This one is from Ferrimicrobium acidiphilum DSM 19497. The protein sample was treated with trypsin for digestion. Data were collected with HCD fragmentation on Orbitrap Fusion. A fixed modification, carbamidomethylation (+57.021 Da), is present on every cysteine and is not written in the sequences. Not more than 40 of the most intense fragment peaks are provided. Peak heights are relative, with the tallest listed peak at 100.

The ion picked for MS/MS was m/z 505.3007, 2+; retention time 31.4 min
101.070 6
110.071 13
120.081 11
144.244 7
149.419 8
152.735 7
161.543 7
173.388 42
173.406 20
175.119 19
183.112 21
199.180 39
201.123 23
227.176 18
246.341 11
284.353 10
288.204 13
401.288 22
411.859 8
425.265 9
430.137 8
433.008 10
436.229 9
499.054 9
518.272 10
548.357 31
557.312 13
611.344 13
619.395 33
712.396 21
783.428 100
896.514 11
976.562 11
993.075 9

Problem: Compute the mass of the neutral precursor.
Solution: 1008.587 Da. Working: subtract the proton mass 1.00728 from the m/z, then multiply by 2.

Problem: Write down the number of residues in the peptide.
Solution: A total of 8 residues.

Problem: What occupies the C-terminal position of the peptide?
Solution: It is arginine (R).

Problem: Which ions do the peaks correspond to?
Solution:
| m/z | ion |
|---|---|
| 175.119 | y1 |
| 288.204 | y2 |
| 425.265 | y3 |
| 611.344 | y4 |
| 712.396 | y5 |
| 783.428 | y6 |
| 896.514 | y7 |
| 227.176 | b2 |
| 199.180 | a2 |
| 110.071 | imm(H) |

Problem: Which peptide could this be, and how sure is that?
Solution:
1) LIATWHIR | 99%

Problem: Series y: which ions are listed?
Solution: y1, y2, y3, y4, y5, y6 and y7.

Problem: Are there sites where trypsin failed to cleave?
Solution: Zero missed sites.

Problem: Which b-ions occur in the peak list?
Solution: b2.

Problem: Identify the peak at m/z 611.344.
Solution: Ion y4 is the peak at m/z 611.344: the last 4 residues (WHIR), charge 1+.